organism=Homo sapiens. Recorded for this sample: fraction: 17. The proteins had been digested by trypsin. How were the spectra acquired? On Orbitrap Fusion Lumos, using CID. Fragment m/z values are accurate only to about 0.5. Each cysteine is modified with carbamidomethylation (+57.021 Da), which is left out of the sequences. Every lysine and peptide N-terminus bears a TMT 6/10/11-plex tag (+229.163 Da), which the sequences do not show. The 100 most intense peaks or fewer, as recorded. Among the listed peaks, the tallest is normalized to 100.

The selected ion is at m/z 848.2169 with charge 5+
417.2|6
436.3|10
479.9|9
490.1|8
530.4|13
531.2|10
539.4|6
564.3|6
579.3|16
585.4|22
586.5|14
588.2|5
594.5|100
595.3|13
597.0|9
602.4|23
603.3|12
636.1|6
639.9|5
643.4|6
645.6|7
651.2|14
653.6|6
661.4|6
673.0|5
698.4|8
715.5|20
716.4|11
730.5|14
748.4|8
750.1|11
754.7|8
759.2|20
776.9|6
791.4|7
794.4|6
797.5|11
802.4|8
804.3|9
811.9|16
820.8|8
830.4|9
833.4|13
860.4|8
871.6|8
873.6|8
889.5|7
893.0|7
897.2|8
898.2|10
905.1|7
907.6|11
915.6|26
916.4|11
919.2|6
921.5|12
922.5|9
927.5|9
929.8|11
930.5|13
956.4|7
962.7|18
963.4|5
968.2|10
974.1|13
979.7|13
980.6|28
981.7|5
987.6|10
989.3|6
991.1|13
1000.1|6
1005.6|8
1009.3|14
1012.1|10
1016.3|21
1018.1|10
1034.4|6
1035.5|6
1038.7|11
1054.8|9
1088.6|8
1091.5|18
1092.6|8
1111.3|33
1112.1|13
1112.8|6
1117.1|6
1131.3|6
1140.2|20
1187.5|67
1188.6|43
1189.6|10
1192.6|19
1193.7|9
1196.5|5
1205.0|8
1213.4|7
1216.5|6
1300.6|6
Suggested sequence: TLSAISSSTDPTSYDGFGPFM(+15.99)PGFDIIPYNDLPALER
Confidence: good, 90%
Other candidates: none
Elemental formula: C189[13C]4H287N42[15N]O62S | Precursor error: +0.7 ppm | Bond coverage: 12 of 36 | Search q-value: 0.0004 | Protein: Ornithine aminotransferase, mitochondrial (OAT, P04181) | Location: 181-217 | Organism: Homo sapiens
Peak identities: 417.2: y3; 585.4: y5; 698.4: y6; 927.5: y8; 1187.5: y10; 594.5: y10^2; 915.6: y16^2; 1111.3: y19^2; 1213.4: y21^2; 602.4: b4; 715.5: b5; 889.5: b7; 1192.6: b10; 1009.3: b18^2; 871.6: b7-H2O; 603.3: b4 isotope; 716.4: b5 isotope; 1188.6: y10 isotope; 1193.7: b10 isotope